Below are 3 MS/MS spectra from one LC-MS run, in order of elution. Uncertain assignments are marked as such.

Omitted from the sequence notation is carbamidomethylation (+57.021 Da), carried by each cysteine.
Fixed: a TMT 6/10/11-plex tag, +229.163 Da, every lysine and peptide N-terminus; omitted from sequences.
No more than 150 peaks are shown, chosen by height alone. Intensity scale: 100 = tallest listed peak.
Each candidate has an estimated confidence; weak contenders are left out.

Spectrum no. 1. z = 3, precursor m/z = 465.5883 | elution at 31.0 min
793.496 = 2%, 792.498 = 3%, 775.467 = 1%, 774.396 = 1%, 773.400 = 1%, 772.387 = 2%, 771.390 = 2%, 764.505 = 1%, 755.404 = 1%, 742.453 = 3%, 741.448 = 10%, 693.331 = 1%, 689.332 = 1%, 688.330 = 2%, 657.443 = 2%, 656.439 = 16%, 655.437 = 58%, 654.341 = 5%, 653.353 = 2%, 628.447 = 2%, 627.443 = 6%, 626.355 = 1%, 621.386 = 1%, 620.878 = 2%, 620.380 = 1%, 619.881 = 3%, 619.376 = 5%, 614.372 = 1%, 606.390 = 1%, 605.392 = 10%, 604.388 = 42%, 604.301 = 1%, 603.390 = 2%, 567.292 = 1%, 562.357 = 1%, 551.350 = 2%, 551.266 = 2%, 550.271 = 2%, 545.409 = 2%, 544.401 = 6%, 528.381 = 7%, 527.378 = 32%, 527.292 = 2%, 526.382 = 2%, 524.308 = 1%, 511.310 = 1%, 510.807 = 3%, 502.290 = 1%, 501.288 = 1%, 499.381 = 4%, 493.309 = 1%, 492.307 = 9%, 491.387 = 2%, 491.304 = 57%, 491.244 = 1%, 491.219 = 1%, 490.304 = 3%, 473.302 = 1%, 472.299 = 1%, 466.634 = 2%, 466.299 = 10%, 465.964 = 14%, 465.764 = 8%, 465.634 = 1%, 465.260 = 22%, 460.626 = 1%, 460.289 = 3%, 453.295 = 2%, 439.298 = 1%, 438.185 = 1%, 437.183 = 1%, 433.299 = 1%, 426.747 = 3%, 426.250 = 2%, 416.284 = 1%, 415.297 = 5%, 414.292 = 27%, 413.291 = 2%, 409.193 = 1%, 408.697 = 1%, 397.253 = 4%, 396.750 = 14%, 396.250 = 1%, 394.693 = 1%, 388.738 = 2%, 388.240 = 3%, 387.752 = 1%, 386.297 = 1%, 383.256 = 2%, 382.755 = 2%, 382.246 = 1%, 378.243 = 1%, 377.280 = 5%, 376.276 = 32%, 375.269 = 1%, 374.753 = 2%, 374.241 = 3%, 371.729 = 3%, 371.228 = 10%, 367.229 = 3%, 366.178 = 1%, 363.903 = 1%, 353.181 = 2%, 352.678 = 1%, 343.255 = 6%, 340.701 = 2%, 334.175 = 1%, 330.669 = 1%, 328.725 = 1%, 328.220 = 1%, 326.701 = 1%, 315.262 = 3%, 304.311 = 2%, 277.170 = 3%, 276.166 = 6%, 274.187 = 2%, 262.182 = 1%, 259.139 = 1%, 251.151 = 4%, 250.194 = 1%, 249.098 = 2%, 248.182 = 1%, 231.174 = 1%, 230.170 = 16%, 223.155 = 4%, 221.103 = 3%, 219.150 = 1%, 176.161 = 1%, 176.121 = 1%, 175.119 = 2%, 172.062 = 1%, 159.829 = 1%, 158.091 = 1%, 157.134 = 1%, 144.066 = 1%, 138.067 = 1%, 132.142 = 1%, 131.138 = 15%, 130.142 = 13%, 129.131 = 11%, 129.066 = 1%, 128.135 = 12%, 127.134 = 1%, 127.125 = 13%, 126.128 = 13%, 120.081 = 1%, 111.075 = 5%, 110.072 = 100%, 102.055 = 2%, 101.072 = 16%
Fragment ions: nothing assigned
Ranked matches: unassigned

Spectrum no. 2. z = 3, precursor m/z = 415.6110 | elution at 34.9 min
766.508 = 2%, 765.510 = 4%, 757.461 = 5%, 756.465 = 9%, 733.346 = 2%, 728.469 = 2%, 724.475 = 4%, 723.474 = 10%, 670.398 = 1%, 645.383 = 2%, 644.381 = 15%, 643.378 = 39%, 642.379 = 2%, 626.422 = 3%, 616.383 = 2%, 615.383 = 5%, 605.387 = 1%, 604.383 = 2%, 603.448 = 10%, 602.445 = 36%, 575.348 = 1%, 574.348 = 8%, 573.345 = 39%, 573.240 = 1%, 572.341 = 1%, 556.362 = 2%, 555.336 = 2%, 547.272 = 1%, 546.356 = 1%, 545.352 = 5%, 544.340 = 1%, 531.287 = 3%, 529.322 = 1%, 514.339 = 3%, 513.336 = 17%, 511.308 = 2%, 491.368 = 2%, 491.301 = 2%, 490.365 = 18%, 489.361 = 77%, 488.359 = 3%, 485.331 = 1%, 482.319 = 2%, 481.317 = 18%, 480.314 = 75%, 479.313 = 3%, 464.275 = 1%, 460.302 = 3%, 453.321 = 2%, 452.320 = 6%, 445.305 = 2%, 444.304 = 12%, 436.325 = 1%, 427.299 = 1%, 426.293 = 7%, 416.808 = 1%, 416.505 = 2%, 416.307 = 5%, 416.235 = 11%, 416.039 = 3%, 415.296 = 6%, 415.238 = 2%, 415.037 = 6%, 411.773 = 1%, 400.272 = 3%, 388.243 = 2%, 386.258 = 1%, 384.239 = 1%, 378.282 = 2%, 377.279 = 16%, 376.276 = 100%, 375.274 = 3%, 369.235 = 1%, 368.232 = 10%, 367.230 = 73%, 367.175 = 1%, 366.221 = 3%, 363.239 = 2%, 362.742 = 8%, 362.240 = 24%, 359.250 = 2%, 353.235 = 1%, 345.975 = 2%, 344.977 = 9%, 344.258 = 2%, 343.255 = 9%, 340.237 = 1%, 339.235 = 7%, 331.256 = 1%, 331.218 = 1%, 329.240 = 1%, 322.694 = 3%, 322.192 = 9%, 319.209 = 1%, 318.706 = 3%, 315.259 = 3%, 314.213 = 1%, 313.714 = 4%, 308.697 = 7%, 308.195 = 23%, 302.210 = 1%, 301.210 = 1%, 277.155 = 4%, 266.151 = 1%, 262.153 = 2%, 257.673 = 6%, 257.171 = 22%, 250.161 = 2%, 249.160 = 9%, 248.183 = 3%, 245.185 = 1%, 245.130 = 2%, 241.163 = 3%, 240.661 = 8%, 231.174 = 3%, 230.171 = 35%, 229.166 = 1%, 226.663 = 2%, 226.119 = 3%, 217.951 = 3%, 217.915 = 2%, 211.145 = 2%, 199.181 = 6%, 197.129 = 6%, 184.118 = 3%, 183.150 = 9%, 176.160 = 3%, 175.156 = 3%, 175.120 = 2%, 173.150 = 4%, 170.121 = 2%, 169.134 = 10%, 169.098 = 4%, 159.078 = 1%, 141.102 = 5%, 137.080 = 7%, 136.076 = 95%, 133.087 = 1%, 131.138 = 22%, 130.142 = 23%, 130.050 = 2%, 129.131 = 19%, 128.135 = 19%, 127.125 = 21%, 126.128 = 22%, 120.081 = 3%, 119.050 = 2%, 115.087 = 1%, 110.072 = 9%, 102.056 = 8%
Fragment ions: nothing assigned
Ranked matches: none found

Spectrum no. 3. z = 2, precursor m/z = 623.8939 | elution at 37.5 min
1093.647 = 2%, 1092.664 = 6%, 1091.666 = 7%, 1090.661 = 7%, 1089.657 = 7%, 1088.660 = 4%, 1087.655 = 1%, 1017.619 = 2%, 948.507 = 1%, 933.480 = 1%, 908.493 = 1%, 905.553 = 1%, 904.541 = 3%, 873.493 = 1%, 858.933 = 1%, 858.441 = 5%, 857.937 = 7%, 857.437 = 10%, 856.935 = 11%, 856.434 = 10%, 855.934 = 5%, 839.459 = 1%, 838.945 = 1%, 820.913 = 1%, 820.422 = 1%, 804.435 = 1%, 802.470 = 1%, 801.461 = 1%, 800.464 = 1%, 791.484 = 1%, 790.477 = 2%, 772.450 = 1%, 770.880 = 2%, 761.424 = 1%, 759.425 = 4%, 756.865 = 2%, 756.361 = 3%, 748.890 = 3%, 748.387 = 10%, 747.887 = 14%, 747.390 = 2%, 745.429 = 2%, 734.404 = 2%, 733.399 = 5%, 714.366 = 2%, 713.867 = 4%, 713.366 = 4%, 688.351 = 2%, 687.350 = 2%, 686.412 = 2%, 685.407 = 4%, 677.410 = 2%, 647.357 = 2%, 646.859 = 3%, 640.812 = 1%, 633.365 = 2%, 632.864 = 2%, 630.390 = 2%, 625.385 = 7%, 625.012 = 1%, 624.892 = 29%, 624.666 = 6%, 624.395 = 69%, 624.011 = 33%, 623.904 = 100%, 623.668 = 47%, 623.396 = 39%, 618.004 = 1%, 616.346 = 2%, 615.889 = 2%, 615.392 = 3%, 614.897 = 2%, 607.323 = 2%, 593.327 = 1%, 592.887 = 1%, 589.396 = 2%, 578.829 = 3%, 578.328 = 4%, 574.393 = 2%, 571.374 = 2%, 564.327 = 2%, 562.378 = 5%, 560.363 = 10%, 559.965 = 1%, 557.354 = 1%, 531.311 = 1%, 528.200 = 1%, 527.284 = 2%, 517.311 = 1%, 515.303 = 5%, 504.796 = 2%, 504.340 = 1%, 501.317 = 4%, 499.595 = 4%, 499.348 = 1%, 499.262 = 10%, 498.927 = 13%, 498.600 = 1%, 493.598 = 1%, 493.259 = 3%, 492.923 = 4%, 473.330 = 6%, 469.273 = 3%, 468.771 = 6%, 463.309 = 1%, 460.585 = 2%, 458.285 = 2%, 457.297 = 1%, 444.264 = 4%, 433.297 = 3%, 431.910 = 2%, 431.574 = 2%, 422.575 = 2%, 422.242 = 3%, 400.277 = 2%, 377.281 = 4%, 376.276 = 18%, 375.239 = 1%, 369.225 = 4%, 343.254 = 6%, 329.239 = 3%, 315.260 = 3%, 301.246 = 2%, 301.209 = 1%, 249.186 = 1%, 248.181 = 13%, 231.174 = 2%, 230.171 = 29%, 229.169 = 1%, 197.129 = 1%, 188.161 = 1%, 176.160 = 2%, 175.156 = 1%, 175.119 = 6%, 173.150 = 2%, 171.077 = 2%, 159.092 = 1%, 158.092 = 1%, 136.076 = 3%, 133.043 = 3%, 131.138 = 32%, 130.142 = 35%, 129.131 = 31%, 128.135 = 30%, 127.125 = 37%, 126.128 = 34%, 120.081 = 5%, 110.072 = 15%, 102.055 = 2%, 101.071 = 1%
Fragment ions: 376.276 = y1; 463.309 = y2; 562.378 = y3; 904.541 = y6; 343.254 = b1; 458.285 = b2; 571.374 = b3; 685.407 = b4; 444.264 = y6-NH3++; 315.260 = a1; 614.897 = p-H2O++; 615.392 = p-NH3++; 230.171 = intact tag; 126.128 = reporter; 127.125 = reporter; 128.135 = reporter; 129.131 = reporter; 130.142 = reporter; 131.138 = reporter; 231.174 = intact tag iso1; 377.281 = y1 iso1; 615.889 = p-NH3++ iso1; 686.412 = b4 iso1
Ranked matches:
1. LDINVSK - 50%

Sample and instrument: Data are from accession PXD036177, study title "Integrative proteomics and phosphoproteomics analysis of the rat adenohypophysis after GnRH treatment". Biological source: Rattus norvegicus. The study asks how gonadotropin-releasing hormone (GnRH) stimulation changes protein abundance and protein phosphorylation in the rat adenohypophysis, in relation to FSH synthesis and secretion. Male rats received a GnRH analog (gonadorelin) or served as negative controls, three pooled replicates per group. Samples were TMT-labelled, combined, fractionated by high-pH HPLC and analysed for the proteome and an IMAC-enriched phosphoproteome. Sample conditions: material: adenohypophysis; multiplexed conditions: negative control and GnRH (gonadorelin) treated. Digestion was done with trypsin. Instrument: Q Exactive HF, HCD.